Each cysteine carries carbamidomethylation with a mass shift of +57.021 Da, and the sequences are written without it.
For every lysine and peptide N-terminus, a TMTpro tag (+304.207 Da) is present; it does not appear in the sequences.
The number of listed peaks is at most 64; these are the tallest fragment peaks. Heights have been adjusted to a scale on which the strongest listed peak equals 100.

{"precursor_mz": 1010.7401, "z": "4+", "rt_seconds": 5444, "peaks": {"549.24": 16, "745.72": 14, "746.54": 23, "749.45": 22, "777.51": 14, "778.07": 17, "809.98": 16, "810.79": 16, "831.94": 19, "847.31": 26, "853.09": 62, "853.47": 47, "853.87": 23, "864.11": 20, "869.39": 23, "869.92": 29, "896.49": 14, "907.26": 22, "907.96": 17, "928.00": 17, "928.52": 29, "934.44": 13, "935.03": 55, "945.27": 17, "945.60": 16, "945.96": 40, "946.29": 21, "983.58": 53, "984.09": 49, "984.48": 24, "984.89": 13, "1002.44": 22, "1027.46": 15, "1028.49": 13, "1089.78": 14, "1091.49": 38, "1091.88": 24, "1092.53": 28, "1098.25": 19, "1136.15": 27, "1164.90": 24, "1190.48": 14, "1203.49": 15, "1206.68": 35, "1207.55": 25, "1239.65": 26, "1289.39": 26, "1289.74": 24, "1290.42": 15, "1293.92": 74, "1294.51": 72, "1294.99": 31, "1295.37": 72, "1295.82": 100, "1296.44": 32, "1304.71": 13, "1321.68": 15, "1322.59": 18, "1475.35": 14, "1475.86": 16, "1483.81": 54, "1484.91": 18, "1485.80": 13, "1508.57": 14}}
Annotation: {"b2": 549.24, "b4": 749.45, "y18+++": 809.98, "y19+++": 853.09, "b5": 896.49, "y21+++": 934.44, "b18+++": 945.60, "b19+++": 983.58, "b6": 1027.46, "y10": 1091.49, "y17++": 1136.15, "y11": 1206.68, "y11 isotope": 1207.55, "b8": 1239.65, "b28+++": 1289.39, "b10": 1483.81, "b10 isotope": 1484.91}
Suggested sequence: EDTVFMPDEDERKEYILNDTGCHYVGAAR picked at isotope +1
Confidence: very weak, 35%
Competing matches: EDTVFMPDEDERKEYILN[+0.9840]DTGCHYVGAAR, very weak, 30%; EDTVFMPDEDERKEYILNDTGCHYVGAAR[+0.9840], very weak, 15%; another sequence or form, very weak, 20%
Observed mass: 4038.931 Da (M+1 peak)

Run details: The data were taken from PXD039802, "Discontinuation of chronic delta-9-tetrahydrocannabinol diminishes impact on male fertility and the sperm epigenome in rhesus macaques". The sample under study is from Macaca mulatta. Sample details: run type: fraction series; material: seminal fluid; mixed conditions: pre-THC, moderate THC, heavy THC and post-discontinuation samples plus pooled reference. The sample was digested using trypsin. The instrument in this experiment was Orbitrap Fusion. The fragment scans are low resolution (about ±0.5 m/z).